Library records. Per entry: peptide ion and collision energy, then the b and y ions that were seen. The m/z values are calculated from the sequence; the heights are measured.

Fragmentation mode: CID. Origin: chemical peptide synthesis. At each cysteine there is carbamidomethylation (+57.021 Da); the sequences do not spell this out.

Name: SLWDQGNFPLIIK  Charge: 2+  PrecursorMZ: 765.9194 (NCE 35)
260.1969: 354 <y2>
373.2809: 148 <y3>
387.2027: 91 <b3>
451.2789: 4 <y8++>
486.3650: 36 <y4>
502.2296: 105 <b4>
515.3082: 30 <y9++>
572.8217: 20 <y10++>
583.4178: 889 <y5>
630.2882: 234 <b5>
665.8613: 999 <y11++>
687.3097: 61 <b6>
722.4034: 49 <y12++>
730.4861: 329 <y6>
801.3526: 106 <b7>
844.5291: 146 <y7>
901.5505: 725 <y8>
948.4210: 369 <b8>
1029.6091: 260 <y9>
1045.4738: 14 <b9>
1144.6361: 517 <y10>
1158.5579: 134 <b10>
1271.6418: 616 <b11>
1330.7155: 64 <y11>
1384.7260: 427 <b12>
1443.7994: 1 <y12>

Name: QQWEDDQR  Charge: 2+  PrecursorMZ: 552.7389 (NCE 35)
175.1190: 54 <y1>
257.1244: 86 <b2>
267.1194: 10 <y4++>
303.1775: 699 <y2>
331.6407: 3 <y5++>
418.2045: 346 <y3>
424.6803: 785 <y6++>
443.2037: 34 <b3>
488.7096: 30 <y7++>
533.2314: 999 <y4>
572.2463: 14 <b4>
662.2740: 775 <y5>
687.2733: 39 <b5>
802.3002: 218 <b6>
848.3533: 610 <y6>
930.3588: 13 <b7>
976.4119: 6 <y7>

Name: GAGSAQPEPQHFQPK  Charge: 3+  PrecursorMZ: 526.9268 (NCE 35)
186.0873: 9 <b3>
244.1656: 10 <y2>
260.1499: 1 <y4++>
273.1194: 34 <b4>
328.6794: 9 <y5++>
344.1565: 59 <b5>
372.2242: 5 <y3>
441.2350: 127 <y7++>
472.2150: 101 <b6>
505.7563: 25 <y8++>
519.2925: 12 <y4>
530.7440: 1 <b11++>
554.2827: 999 <y9++>
569.2678: 3 <b7>
604.2782: 4 <b12++>
618.3120: 164 <y10++>
653.8306: 214 <y11++>
656.3515: 13 <y5>
668.3074: 23 <b13++>
697.3466: 128 <y12++>
698.3104: 35 <b8>
716.8339: 143 <b14++>
725.8573: 524 <y13++>
761.3759: 2 <y14++>
784.4100: 2 <y6>
795.3632: 1 <b9>
881.4628: 33 <y7>
923.4218: 2 <b10>
1010.5054: 1 <y8>
1107.5582: 13 <y9>
1207.5491: 3 <b12>

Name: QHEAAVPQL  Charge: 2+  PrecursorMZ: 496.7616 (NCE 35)
260.1605: 16 <y2>
266.1248: 6 <b2>
269.1244: 14 <b5++>
318.6586: 2 <b6++>
357.2133: 984 <y3>
367.1850: 12 <b7++>
395.1674: 25 <b3>
431.2143: 470 <b8++>
456.2816: 61 <y4>
466.2045: 16 <b4>
527.3188: 5 <y5>
537.2416: 47 <b5>
598.3559: 3 <y6>
636.3100: 999 <b6>
727.3985: 3 <y7>
733.3628: 21 <b7>
861.4213: 50 <b8>
864.4574: 1 <y8>

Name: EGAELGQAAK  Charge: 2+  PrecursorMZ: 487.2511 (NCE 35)
147.1128: 62 <y1>
187.0713: 17 <b2>
218.1499: 87 <y2>
258.1085: 39 <b3>
289.1870: 156 <y3>
294.1792: 6 <y6++>
358.7005: 45 <y7++>
387.1510: 56 <b4>
394.2191: 51 <y8++>
417.2456: 80 <y4>
474.2671: 999 <y5>
500.2351: 50 <b5>
557.2566: 14 <b6>
587.3511: 350 <y6>
685.3151: 21 <b7>
716.3937: 97 <y7>
756.3522: 21 <b8>
787.4308: 21 <y8>
827.3893: 64 <b9>
844.4523: 17 <y9>

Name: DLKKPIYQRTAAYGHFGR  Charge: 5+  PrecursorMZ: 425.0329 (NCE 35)
162.4409: 1 <b4+++>
175.1190: 30 <y1>
179.1103: 1 <b3++>
190.1080: 28 <y3++>
191.7679: 1 <y5+++>
229.1183: 39 <b2>
232.1404: 86 <y2>
232.4865: 86 <b6+++>
243.1577: 6 <b4++>
246.1224: 2 <y6+++>
269.8014: 18 <y7+++>
287.1483: 38 <y5++>
291.6841: 12 <b5++>
293.4804: 7 <y8+++>
327.1630: 8 <y9+++>
348.2262: 17 <b6++>
357.2133: 27 <b3>
379.1967: 448 <y10+++>
379.2088: 448 <y3>
381.5609: 45 <b9+++>
404.1985: 169 <y7++>
415.2434: 28 <b10+++>
429.7578: 208 <b7++>
438.9225: 31 <b11+++>
462.6015: 35 <b12+++>
476.2373: 999 <y12+++>
485.3082: 146 <b4>
490.2408: 389 <y9++>
493.7871: 64 <b8++>
513.9320: 207 <y13+++>
516.2678: 71 <y4>
516.9559: 61 <b13+++>
535.9631: 49 <b14+++>
546.2830: 869 <y14+++>
568.2914: 16 <y10++>
571.8376: 2 <b9++>
573.2892: 102 <y5>
581.6494: 118 <b15+++>
588.9813: 202 <y15+++>
622.3615: 4 <b10++>
630.6722: 37 <b16+++>
631.6796: 18 <y16+++>
632.3207: 35 <y11++>
657.8801: 5 <b11++>
669.3743: 3 <y17+++>
693.3986: 36 <b12++>
695.4450: 8 <b6>
713.8524: 99 <y12++>
736.3525: 24 <y6>
770.3944: 37 <y13++>
774.9303: 11 <b13++>
803.4410: 55 <b14++>
807.3896: 10 <y7>
818.9208: 27 <y14++>
858.5084: 1 <b7>
878.4268: 1 <y8>
882.9683: 1 <y15++>
945.5047: 1 <b16++>
979.4744: 1 <y9>
986.5670: 1 <b8>

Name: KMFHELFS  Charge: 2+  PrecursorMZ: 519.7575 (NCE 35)
253.1183: 141 <y2>
260.1427: 8 <b2>
272.6387: 1 <b4++>
337.1600: 5 <b5++>
366.2024: 10 <y3>
390.1898: 12 <y6++>
393.7020: 95 <b6++>
407.2112: 28 <b3>
455.7100: 1 <y7++>
467.2362: 999 <b7++>
495.2449: 27 <y4>
544.2701: 73 <b4>
632.3038: 46 <y5>
673.3126: 57 <b5>
779.3723: 30 <y6>
786.3967: 287 <b6>
910.4128: 49 <y7>
933.4651: 37 <b7>

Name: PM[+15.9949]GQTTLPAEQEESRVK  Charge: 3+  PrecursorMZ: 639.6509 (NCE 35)
245.0954: 75 <b2>
245.1608: 75 <y4++>
246.1812: 17 <y2>
302.1169: 14 <b3>
309.6821: 6 <y5++>
374.2034: 7 <y6++>
402.2823: 23 <y3>
430.1755: 90 <b4>
438.2327: 37 <y7++>
489.3144: 66 <y4>
502.7540: 37 <y8++>
531.2231: 16 <b5>
538.2725: 13 <y9++>
586.7990: 404 <y10++>
618.3569: 927 <y5>
632.2708: 19 <b6>
643.3409: 7 <y11++>
693.8648: 66 <y12++>
744.3887: 190 <y13++>
745.3549: 162 <b7>
747.3995: 87 <y6>
808.4179: 78 <y14++>
836.9286: 999 <y15++>
875.4581: 89 <y7>
885.9200: 46 <b16++>
910.4464: 255 <y16++>
913.4448: 23 <b9>
1004.5007: 40 <y8>
1042.4874: 30 <b10>
1075.5378: 31 <y9>
1170.5459: 2 <b11>
1172.5906: 142 <y10>
1285.6747: 3 <y11>
1299.5885: 3 <b12>
1386.7223: 2 <y12>
1428.6311: 4 <b13>
1487.7700: 3 <y13>